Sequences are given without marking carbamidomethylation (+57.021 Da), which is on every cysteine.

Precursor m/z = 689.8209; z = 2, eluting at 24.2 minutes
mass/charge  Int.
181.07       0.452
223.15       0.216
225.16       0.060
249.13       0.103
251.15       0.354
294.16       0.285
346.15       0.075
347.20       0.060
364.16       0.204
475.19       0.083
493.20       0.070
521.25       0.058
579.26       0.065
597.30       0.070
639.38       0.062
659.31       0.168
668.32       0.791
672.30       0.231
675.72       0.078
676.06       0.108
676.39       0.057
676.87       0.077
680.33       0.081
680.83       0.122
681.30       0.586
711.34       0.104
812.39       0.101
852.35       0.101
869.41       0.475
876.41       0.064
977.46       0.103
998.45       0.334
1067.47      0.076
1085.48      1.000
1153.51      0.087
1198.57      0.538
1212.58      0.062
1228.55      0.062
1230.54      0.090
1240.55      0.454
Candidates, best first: {"(+43.01)-HLSEGTNSYATR": "99%"}
PTMs: carbamylation on the N-terminus | Calculated monoisotopic mass: 1377.6273 Da | Mass error: -0.0 ppm | Protein match: MORC family CW-type zinc finger protein 3 (MORC3, Q14149) | Taxon: Homo sapiens | Measured neutral mass: 1377.627 Da | Stretches of unproven order: S8-Y9, A10-R12
Labelled peaks: 1085.48 = y10, 681.30 = parent-NH3++, 1198.57 = y11, 869.41 = y8, 181.07 = b1, 998.45 = y9, 294.16 = b2, 711.34 = y6, 852.35 = b8-NH3, 812.39 = y7, 1067.47 = y10-H2O, 597.30 = y5, 347.20 = y3

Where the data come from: Sampled organism(s): Homo sapiens. Conditions of this sample: strain: BT-474; material: cultured breast cancer cells; extract: full proteome, hydrophilic strong anion exchange fractionation; fraction: 7. Enzyme used for proteolysis: trypsin. Fragmentation by HCD.